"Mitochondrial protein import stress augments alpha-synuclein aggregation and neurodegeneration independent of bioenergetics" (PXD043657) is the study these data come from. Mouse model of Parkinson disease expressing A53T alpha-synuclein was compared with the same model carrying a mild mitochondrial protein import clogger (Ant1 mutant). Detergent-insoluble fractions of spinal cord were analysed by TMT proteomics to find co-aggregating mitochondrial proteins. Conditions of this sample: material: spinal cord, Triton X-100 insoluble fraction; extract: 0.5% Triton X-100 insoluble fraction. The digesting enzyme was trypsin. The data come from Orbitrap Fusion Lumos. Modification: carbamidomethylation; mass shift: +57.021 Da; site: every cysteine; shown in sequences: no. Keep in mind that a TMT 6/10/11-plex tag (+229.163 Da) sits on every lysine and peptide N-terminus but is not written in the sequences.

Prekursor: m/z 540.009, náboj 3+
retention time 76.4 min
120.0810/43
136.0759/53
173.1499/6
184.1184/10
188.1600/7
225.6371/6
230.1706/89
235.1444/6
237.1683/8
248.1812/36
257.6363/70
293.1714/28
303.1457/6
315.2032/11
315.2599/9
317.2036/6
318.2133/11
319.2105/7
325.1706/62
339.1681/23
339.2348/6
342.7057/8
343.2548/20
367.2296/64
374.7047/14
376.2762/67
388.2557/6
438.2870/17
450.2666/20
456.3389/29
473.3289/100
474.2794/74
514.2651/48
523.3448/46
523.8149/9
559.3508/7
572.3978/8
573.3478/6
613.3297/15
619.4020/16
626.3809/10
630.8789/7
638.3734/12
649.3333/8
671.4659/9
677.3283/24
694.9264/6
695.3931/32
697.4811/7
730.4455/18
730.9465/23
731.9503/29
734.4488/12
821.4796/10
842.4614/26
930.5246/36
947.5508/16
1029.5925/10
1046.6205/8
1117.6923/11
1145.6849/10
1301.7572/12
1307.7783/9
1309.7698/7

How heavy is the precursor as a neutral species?
By the relation M = (m/z − 1.00728) × 3, M is 1617.005 Da.

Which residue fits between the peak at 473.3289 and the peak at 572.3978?
The separation is 99.0689, consistent with valine (V) at residue mass 99.0684.

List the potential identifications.
IASTIPPHVPK, probability 95%

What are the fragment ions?
230.1706 is intact tag, 237.1683 is y(2) 2+, 315.2599 is a(1), 343.2548 is b(1), 376.2762 is y(1), 473.3289 is y(2), 523.8149 is b(8) 2+, 559.3508 is y(8) 2+, 572.3978 is y(3), 573.3478 is b(9) 2+, 1046.6205 is b(8), 1117.6923 is y(8), 1145.6849 is b(9)

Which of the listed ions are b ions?
b1, b8 and b9.

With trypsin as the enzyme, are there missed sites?
It has none.

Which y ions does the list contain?
y1, y2, y3 and y8.